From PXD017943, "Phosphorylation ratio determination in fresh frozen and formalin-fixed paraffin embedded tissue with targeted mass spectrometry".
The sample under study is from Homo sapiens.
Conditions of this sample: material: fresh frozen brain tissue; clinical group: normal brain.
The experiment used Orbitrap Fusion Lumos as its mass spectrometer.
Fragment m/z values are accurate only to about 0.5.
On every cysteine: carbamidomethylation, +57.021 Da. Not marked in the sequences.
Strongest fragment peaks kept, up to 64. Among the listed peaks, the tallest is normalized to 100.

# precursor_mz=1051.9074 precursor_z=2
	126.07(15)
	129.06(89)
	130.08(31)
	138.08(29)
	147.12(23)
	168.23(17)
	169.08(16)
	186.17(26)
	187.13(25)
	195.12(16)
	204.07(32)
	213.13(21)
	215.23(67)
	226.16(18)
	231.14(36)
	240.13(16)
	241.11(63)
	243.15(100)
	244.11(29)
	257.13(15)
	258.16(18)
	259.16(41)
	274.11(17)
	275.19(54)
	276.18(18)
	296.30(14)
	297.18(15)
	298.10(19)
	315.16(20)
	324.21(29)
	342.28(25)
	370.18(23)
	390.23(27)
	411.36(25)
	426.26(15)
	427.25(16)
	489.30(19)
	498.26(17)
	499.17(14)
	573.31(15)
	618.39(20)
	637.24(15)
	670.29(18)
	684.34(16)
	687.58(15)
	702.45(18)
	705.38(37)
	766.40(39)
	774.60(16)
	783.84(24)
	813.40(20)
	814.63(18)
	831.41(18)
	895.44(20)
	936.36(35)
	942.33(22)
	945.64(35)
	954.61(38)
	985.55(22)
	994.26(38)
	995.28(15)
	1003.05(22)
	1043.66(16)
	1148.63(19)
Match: ELVS(ph)SSSSGSDS(ph)DSEVDKK
How sure: very low
Lower-ranked matches: ELVSS(ph)SSSGSDS(ph)DSEVDKK, very low; ELVS(ph)SSSSGS(ph)DSDSEVDKK, very low; ELVSSSSS(ph)GSDS(ph)DSEVDKK, very low
The site of the modification is ambiguous.
Observed mass: 2101.800 Da
Peak identities, taking the likeliest candidate: y1-H2O at 129.06 | y1 at 147.12 | a2 at 215.23 | b2 at 243.15 | y2-H2O at 257.13 | y2-NH3 at 258.16 | y2 at 275.19 | b3-H2O at 324.21 | b3 at 342.28 | y3 at 390.23 | b4-H3PO4 at 411.36 | y4 at 489.30 | b5-H3PO4 at 498.26 | y5 at 618.39 | y6 at 705.38 | parent-H3PO4^2 at 1003.05